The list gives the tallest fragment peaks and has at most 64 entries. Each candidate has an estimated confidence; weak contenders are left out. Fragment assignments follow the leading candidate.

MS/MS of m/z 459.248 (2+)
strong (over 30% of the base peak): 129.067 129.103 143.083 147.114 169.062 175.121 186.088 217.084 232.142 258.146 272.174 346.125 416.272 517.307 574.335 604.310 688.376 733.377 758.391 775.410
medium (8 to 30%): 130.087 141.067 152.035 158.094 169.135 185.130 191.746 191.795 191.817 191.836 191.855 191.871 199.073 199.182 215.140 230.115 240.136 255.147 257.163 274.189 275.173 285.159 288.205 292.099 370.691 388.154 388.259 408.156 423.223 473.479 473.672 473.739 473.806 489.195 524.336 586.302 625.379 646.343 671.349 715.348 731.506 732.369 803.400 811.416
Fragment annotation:
143.08 b2
158.09 y1-NH3
175.12 y1
230.12 b3
288.21 y2
574.34 y5
671.35 y6-NH3
688.38 y6
758.39 y7-NH3
775.41 y7
Possible identities:
#1 AASNGTQIR (99%)
Molecular formula: C36H64N14O14
Calculated monoisotopic mass: 916.4726 Da
Explained intensity: 26%
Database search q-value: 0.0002
Observed mass: 916.481 Da
Order taken from the database: G5-Q7

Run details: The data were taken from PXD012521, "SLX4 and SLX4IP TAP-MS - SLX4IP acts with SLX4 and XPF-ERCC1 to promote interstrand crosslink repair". Origin (species): Homo sapiens. Experimental condition: strain: HEK293T; material: cells; treatment: mitomycin C; dose: 100 ng/ml; time: 24 h; extract: tandem affinity purification (streptavidin and S-protein beads). Proteins were digested with trypsin. The instrument in this experiment was Q Exactive; ions were fragmented by HCD.